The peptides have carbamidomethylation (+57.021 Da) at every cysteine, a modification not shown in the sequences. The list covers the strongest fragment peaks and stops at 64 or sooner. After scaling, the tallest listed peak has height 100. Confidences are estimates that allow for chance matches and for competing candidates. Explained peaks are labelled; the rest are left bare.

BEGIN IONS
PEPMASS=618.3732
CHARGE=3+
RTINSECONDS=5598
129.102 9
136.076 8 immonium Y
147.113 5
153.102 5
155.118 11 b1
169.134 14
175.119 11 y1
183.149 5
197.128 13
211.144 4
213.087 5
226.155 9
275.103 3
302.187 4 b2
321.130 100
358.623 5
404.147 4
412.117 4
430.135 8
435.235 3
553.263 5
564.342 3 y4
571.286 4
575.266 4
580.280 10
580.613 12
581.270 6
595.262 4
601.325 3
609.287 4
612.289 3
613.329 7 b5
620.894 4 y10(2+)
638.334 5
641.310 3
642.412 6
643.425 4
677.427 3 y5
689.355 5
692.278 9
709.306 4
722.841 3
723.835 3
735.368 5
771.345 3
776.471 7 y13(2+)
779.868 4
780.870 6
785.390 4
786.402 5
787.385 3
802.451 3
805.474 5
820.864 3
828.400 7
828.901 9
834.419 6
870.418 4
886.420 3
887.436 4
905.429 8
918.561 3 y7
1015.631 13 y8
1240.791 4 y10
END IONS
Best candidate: [Delta:H(2)C(2)]-KFPDVPKPLQILYIR
Confidence in the match: 0.45
Other candidates: -

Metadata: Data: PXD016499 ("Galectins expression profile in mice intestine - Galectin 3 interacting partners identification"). The sample was sourced from Mus musculus. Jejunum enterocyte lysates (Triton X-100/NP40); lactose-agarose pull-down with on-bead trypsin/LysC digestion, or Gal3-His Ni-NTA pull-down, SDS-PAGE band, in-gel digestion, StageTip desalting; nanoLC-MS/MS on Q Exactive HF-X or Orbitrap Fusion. Recorded for this sample: strain: C57BL/6; material: jejunum enterocytes. Proteins were digested with trypsin. Fragmented by HCD.